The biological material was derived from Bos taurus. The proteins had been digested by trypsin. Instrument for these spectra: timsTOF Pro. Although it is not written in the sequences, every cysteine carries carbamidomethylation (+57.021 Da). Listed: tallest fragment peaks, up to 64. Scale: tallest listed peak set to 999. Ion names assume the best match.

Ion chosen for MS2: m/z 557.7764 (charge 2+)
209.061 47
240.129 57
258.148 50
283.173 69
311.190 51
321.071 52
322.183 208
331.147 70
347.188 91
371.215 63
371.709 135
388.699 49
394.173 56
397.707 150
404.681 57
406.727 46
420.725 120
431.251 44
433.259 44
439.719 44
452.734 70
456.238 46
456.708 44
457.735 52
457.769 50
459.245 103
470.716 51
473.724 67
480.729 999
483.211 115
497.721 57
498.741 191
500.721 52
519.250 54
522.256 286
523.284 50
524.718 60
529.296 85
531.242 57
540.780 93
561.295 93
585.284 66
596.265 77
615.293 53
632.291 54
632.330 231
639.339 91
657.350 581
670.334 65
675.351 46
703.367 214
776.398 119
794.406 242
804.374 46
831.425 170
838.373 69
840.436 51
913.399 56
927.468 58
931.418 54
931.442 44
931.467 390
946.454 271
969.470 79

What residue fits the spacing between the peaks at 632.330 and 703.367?
The observed gap, 71.037, agrees with the residue mass of alanine (A), 71.037.

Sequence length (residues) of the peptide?
The peptide has 11 residues.

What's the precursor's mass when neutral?
It comes to 1113.538 Da, via (m/z − 1.00728) × 2.

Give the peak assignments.
561.295 (y5) | 632.330 (y6) | 703.367 (y7) | 831.425 (y8) | 946.454 (y9) | 473.724 (y9++) | 522.256 (y10++) | 483.211 (b5) | 394.173 (b4-H2O)

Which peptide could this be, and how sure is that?
#1 APDQAAEIGSR	0.99

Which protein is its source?
Mitochondrial import inner membrane translocase subunit TIM50 (TIMM50, Q3SZB3), residues 33 to 43.